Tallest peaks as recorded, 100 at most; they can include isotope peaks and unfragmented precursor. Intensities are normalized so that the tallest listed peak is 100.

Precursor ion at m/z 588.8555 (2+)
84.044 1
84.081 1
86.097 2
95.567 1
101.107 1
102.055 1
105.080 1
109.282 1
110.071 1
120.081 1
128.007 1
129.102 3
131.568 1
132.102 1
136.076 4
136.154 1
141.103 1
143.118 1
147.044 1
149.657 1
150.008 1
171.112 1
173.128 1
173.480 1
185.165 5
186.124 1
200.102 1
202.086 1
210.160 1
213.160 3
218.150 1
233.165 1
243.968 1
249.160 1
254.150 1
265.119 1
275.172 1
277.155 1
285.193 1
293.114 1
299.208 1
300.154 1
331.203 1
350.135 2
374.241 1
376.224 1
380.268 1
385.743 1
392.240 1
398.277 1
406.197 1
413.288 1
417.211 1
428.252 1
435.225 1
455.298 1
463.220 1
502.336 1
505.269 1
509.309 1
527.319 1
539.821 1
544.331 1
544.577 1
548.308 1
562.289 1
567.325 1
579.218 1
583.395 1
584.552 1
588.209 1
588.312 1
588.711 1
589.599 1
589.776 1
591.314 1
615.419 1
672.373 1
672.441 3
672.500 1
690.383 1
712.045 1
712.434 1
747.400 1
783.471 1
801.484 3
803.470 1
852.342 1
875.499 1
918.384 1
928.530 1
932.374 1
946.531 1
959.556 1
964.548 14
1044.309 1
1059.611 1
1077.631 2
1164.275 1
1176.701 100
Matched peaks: y2 (218.150), y3 (275.172), y4 (374.241), y5 (502.336), y6 (615.419), y7 (672.441), y8 (801.484), y9 (964.548), y10 (1077.631), b2 (213.160), b3 (376.224), b4 (505.269), b5 (562.289), b7 (803.470), b9 (959.556), b10 2+ (544.331), y8-H2O (783.471), y8-H2O 2+ (392.240), y9-H2O (946.531), a2 (185.165), precursor (1176.701), int(KVG) (285.193), int(GIK) (299.208), int(EGI) (300.154), int(YEG) (350.135), int(GIKV) (398.277), int(LYE) (406.197), int(KVGK) (413.288), int(EGIK) (428.252), int(LYEG) (463.220), immonium E-H2O (84.044), immonium K-NH3 (84.081), immonium L/I (86.097), immonium K (101.107), immonium E (102.055), immonium Y (136.076)
Top candidate: VLYEGIKVGKA
Est. probability: 0.99
Other candidates: -
Mods: none
Theoretical neutral mass: 1175.6914 Da
Precursor mass error: +4.3 ppm
Intensity explained: 86%
Bonds covered: 10 of 10
Taxon: Homo sapiens

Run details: The biological material was derived from Homo sapiens. Conditions of this sample: run type: fraction series; strain: SK-N-MC expressing HLA-A*02:01; material: cells; health: Ewing sarcoma; treatment: untreated; extract: HLA class I peptides (bb7.2 immunoprecipitation); fraction: 7. The experiment did not involve protease digestion of the sample. The data come from Orbitrap Fusion.